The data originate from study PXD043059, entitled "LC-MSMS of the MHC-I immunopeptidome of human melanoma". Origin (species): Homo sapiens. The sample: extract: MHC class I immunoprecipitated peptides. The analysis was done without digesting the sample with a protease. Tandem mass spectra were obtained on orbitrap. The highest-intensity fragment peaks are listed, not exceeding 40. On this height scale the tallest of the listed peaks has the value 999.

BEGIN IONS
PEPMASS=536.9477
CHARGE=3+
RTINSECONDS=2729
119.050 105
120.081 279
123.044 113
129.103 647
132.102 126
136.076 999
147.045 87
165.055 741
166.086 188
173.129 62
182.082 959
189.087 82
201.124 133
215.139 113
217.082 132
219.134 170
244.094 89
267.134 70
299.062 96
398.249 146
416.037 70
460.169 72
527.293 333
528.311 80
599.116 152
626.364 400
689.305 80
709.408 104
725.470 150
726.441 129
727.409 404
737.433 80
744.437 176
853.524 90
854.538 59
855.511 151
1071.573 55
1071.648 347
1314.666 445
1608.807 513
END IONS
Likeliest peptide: RLQEVTKTDQDLY, 99%
Calculated monoisotopic mass: 1607.8155 Da | Precursor mass error: +3.6 ppm | Share of listed intensity explained: 50% | Bond coverage: 8 of 12 | Species: Homo sapiens | Residues whose order the peaks leave open: R1-Q3, T8-D9, Q10-D11
Peak labels: 136.08: imm Y, 182.08: y1, 1314.67: b11, 727.41: b6, 626.36: b5, 527.29: b4, 855.51: b7, 398.25: b3, 201.12: internal VT, 217.08: internal TD, 709.41: b6-H2O, 244.09: internal DQ, 189.09: internal TD-CO, 460.17: internal TDQD, 173.13: internal VT-CO, 1071.57: b9